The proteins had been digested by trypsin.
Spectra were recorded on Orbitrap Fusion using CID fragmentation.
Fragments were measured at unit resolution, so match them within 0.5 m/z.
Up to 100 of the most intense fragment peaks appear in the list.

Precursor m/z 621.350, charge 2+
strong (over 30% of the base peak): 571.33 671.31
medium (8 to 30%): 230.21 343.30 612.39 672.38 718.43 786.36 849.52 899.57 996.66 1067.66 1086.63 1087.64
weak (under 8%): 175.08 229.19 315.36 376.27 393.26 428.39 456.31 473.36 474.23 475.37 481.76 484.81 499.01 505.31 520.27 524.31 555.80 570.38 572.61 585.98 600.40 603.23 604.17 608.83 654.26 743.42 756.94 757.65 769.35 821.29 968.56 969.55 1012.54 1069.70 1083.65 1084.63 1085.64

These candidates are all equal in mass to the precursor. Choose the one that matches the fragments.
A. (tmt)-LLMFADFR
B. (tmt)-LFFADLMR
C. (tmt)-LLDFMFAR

It is C, (tmt)-LLDFMFAR.

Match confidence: very high, 99%
Explained peaks:
- y3 +FAR, 393.26
- y5 +FM, 671.31
- y6 +D, 786.36
- y7 +L, 899.57
- b1 +(tmt)-L, 343.30
- b2 +L, 456.31
- b3 +D, 571.33
- b4 +F, 718.43
- b5 +M, 849.52
- b6 +F, 996.66
- b7 +A, 1067.66
- y2-17, 229.19
- y3-17, 376.27
- y5-17, 654.26
- a1, 315.36
- p-18^2, 612.39
- y5 M+1, 672.38